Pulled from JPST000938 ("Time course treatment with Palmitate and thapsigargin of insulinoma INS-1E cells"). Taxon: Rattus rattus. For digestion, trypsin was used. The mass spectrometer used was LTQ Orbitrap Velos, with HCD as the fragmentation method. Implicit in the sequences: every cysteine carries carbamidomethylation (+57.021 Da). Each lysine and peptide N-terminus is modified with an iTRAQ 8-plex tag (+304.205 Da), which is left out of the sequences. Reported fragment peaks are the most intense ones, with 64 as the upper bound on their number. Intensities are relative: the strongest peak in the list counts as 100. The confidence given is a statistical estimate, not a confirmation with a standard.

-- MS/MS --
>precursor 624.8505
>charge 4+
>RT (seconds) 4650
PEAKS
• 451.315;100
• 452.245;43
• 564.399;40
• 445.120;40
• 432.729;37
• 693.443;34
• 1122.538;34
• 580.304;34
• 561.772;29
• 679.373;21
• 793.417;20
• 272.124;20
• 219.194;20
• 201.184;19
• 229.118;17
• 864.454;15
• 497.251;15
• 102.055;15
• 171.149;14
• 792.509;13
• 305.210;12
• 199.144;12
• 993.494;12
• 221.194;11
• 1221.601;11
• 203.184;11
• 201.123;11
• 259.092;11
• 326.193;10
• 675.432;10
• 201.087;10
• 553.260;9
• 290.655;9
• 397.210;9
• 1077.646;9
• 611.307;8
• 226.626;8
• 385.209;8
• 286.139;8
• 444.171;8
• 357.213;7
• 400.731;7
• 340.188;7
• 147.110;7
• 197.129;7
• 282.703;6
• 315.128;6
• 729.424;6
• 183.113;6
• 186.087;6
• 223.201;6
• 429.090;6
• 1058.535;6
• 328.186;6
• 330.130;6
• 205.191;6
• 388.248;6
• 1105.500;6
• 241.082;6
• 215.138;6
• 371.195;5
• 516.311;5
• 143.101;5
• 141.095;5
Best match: M[+15.9949]QVNAEEVVVGDLVEIK
Chance of being right: 99%
Modifications: oxidation on M1; Calculated mass: 2495.3766 Da; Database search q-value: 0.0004; Order taken from the database: G11-L13
Assignments: y1 at 451.315, y2 at 564.399, y2^2 at 282.703, y3 at 693.443, y4 at 792.509, y7 at 1077.646, b1 at 452.245, b2 at 580.304, b3 at 679.373, b4 at 793.417, b5 at 864.454, b6 at 993.494, b7 at 1122.538, b8 at 1221.601, y3-18 at 675.432, y4-17^2 at 388.248, b2-64 at 516.311, b4-64 at 729.424, b7-64 at 1058.535, b7-17 at 1105.500, int. VV-28 at 171.149, int. NA at 186.087, int. VV at 199.144, int. AE at 201.087, int. EV-28 at 201.123, int. EV at 229.118, int. EE-18 at 241.082, int. EE at 259.092, int. VGD at 272.124, int. GDL at 286.139, int. NAE at 315.128, int. EVV at 328.186, int. AEE at 330.130, int. VVGD at 371.195, int. VGDL at 385.209, int. NAEE at 444.171, immonium E at 102.055, whole tag at 305.210